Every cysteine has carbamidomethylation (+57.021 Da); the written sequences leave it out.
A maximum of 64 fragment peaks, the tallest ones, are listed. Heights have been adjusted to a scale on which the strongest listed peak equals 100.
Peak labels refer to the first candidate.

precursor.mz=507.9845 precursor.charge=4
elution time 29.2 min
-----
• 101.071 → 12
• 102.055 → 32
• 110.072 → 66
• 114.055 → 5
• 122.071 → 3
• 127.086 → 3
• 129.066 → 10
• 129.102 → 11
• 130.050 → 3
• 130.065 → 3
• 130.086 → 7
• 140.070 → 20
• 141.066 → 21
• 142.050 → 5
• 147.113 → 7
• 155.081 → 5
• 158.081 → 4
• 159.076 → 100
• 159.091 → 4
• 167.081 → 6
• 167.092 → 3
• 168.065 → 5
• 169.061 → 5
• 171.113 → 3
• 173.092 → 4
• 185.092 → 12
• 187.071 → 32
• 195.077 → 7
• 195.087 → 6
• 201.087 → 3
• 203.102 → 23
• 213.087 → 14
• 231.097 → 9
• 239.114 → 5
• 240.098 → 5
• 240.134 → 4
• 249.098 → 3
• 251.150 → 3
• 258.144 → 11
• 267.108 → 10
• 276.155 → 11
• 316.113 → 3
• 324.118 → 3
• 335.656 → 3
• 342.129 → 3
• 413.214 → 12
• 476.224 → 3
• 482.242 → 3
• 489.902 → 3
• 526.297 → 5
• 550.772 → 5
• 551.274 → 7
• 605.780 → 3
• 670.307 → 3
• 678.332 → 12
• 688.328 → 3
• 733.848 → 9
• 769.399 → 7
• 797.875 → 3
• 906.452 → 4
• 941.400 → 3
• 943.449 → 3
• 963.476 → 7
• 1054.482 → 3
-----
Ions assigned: 101.07 [imm. Q], 102.06 [imm. E], 110.07 [imm. H], 127.09 [int GP-CO], 129.10 [y(1)-H2O], 130.09 [y(1)-NH3], 147.11 [y(1)], 155.08 [int GP], 159.08 [a(2)], 159.09 [imm. W], 167.09 [int HG-CO], 169.06 [b(2)-H2O], 173.09 [int AE-CO], 187.07 [b(2)], 195.09 [int HG], 201.09 [int AE], 203.10 [int ET-CO], 213.09 [int ET-H2O], 231.10 [int ET], 239.11 [int TH], 249.10 [int HE-H2O], 251.15 [int LH], 258.14 [y(2)-H2O], 267.11 [int HE], 276.16 [y(2)], 316.11 [b(3)], 413.21 [y(3)], 482.24 [y(8)++], 526.30 [y(4)], 550.77 [y(9)++], 551.27 [y(9)++ isotope], 678.33 [y(12)++], 733.85 [y(13)-NH3++], 769.40 [y(6)], 797.88 [y(14)-H2O++], 906.45 [y(7)], 963.48 [y(8)]
Possible sequences: {"DAETEQGPTHGHGWLHEK": "high, 99%"}
Modifications: none; Molecular formula: C87H125N27O30; Mass error: +0.2 ppm; Share of listed intensity explained: 76%; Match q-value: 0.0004; Protein: Kininogen-1 (Kng1, O08677); Protein positions: 414-431; Observed mass: 2027.909 Da; Stretches of unproven order: D1-A2, T4-Q6, G7-T9, G13-W14

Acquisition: Material from Mus musculus was analysed. Conditions of this sample: strain: CD1; material: plasma; extract: heparin-bound fraction; health: normal pancreas. Digestion enzyme: trypsin. Note that the instrument was Q Exactive.